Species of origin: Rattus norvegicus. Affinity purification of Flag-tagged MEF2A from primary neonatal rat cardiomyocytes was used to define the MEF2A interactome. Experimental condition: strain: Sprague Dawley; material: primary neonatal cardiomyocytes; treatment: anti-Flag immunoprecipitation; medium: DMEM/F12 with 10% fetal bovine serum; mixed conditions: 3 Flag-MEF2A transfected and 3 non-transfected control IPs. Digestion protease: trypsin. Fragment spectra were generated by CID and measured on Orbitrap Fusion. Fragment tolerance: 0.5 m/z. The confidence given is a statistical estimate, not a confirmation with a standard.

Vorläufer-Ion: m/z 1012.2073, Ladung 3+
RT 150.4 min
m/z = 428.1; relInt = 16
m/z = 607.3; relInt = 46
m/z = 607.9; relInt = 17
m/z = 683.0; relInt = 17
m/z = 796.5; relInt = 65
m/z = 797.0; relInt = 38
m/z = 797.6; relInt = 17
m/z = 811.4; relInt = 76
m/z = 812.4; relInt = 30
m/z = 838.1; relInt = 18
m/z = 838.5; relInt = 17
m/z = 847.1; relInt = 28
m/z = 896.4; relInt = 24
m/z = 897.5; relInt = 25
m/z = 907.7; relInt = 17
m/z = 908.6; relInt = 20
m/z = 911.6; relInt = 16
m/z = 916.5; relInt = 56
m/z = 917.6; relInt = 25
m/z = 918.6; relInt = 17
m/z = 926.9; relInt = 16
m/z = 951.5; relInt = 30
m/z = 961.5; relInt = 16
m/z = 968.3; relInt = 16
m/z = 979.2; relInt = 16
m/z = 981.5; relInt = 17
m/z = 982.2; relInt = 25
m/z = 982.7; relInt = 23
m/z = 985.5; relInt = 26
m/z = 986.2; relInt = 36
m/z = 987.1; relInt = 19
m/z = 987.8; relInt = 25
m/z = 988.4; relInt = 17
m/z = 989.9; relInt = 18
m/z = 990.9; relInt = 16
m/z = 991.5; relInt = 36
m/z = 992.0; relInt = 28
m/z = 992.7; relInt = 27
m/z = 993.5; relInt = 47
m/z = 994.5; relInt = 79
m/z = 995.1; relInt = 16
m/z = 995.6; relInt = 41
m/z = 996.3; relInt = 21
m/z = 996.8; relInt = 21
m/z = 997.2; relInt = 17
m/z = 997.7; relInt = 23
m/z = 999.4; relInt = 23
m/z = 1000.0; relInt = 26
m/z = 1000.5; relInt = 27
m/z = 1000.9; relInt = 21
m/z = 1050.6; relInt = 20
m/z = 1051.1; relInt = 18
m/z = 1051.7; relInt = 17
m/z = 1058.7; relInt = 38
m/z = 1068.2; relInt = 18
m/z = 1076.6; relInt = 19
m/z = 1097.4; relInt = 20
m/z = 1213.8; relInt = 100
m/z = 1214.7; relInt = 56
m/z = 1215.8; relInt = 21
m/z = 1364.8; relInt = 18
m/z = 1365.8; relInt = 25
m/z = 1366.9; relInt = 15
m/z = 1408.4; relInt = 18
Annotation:
m/z 916.5: y5
m/z 1213.8: y8 +PTV
m/z 607.3: y8²⁺
m/z 1050.6: b7
m/z 1364.8: b10 +SNL
m/z 796.5: b12²⁺ +QV
m/z 847.1: b13²⁺ +T
m/z 911.6: b14²⁺ +Q[+0.9840]
m/z 838.1: b13-H2O²⁺
m/z 1051.1: b17-H2O²⁺
m/z 917.6: y5 M+1
m/z 1214.7: y8 M+1
Best candidate: [+304.2054]-LLDFGSLSNLQVTQ[+0.9840]PTVGM[+15.9949]NFK[+304.2054] (very low, 25%) / [+304.2054]-LLDFGSLSNLQVTQPTVGM[+15.9949]NFK[+304.2054] isolated at M+1 (very low, 10%) / [+304.2054]-LLDFGSLSNLQ[+0.9840]VTQPTVGM[+15.9949]NFK[+304.2054] (very low, 10%) / [+304.2054]-LLDFGSLSN[+0.9840]LQVTQPTVGM[+15.9949]NFK[+304.2054] (very low, 5%)
Observed mass: 3033.600 Da